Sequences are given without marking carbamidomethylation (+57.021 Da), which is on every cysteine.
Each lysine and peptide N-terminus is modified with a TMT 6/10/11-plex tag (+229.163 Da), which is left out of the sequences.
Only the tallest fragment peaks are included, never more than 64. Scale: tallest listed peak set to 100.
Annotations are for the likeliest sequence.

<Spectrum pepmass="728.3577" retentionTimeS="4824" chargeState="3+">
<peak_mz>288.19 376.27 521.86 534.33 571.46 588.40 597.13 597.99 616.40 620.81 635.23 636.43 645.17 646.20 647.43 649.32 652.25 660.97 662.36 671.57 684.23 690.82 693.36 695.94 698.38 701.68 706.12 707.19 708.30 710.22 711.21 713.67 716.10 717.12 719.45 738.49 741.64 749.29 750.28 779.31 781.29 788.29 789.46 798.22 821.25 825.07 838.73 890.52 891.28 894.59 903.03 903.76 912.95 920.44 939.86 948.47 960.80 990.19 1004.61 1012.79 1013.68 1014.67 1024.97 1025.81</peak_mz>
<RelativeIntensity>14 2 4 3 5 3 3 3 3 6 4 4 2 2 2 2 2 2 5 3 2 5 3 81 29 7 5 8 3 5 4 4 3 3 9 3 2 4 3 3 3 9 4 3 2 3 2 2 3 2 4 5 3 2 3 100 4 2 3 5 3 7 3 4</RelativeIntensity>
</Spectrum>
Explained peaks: 288.19: y2, 788.29: y7, 779.31: b4, 698.38: b9++, 948.47: b14++, 789.46: y7 isotope
Suggested sequence: EAWYREESDSLGQDLR 0.99
Modified residues: only the fixed ones; Chemical formula: C91[13C]4H144N25[15N]O33; Theoretical neutral mass: 2182.0494 Da; Explained intensity: 36%; Cleavages seen: 3 of 15; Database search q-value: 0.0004; Species: Homo sapiens; Precursor neutral mass: 2182.051 Da

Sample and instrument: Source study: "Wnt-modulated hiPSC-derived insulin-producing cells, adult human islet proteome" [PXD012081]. Sample: Homo sapiens. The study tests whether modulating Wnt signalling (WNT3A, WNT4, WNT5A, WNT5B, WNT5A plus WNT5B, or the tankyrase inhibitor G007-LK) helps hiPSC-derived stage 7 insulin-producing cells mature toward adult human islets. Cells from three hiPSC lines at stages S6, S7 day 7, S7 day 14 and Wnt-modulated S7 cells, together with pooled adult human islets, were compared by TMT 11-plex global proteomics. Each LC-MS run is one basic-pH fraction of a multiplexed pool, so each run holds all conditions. The sample: run type: fraction series; material: hiPSC-derived pancreatic endocrine cells and adult pancreatic islets (mixed in TMT pool); extract: basic pH reversed-phase peptide fraction. The peptides result from digestion with trypsin. The measurements used Orbitrap Fusion as the mass spectrometer and CID for fragmentation. MS2 resolution: low (0.5 m/z tolerance).